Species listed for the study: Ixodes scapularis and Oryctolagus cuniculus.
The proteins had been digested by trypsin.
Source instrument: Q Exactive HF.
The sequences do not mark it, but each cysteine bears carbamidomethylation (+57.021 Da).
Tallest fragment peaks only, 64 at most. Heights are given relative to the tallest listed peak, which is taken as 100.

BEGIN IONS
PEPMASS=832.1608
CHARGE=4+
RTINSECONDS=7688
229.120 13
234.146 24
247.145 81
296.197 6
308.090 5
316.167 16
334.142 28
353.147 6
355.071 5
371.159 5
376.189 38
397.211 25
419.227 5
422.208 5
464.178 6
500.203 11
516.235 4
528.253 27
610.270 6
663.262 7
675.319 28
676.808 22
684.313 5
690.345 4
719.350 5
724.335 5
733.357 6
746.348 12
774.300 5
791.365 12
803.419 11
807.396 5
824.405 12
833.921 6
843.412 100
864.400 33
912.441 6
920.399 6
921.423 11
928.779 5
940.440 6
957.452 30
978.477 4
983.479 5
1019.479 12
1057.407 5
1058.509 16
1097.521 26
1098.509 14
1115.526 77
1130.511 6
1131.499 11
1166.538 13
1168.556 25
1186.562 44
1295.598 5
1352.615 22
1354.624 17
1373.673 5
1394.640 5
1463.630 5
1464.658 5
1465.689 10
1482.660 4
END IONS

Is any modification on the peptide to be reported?
Negative.

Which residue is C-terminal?
K (lysine).

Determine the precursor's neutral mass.
Subtract 1.00728 from the m/z and multiply the result by 4: 3324.614 Da.

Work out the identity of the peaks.
234.146: y2, 397.211: y3, 528.253: y4, 675.319: y5, 843.412: y7, 422.208: y7++, 957.452: y8, 1058.509: y9, 1115.526: y10, 1186.562: y11, 247.145: b2, 376.189: b3, 746.348: b7, 1166.538: b10, 1295.598: b11, 1394.640: b12, 864.400: b15++, 940.440: y8-NH3, 1097.521: y10-H2O, 1098.509: y10-NH3, 1168.556: y11-H2O, 912.441: b16-NH3++, 229.120: internal VE, 316.167: internal PAF, 334.142: internal FAD, 371.159: internal EPGS, 500.203: internal PGSEE, 610.270: internal PAFMY, 663.262: internal PGSEEY

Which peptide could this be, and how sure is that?
FVEPGSEEYKEVFADLLSVAGTNPAFMYSK (very high)

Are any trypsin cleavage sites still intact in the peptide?
1, after K10.